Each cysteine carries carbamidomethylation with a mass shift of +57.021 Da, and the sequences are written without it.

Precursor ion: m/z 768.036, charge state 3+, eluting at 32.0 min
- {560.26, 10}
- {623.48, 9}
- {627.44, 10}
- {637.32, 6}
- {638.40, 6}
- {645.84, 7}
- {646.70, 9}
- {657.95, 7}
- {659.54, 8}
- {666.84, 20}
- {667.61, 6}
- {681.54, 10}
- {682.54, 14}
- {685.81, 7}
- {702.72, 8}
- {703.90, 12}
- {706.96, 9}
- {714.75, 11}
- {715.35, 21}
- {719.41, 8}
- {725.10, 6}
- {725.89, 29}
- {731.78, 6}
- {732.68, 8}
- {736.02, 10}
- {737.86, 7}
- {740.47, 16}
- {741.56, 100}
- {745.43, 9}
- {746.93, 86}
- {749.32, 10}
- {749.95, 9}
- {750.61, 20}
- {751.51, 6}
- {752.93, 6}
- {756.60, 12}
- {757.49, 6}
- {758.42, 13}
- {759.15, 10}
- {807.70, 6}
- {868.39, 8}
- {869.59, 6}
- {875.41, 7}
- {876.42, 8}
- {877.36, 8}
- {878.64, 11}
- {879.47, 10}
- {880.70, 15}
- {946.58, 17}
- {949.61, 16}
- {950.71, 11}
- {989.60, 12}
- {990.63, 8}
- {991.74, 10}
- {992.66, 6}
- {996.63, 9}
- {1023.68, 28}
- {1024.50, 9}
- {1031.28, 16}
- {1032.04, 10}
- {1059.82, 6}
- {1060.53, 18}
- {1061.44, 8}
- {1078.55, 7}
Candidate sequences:
* KKM[Oxidation]EGDLNEMEIQLNHSNR (confidence 55%)
* KKMEGDLNEM[Oxidation]EIQLNHSNR (confidence 35%)
Too few site-determining ions to place the modification firmly.
Fragment annotation (best match): y_17++ (1023.68) | y_6 (740.47) | y_5 (627.44) | y_7 (868.39) | y_11++ (685.81) | y_7 isotope (869.59)

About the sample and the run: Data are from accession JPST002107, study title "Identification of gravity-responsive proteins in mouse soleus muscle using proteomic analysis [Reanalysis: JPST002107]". The biological source of the sample is Mus musculus. Proteins were cut into peptides with trypsin. Note that the instrument was LTQ Orbitrap Elite. Expect fragment mass errors of up to 0.5 m/z.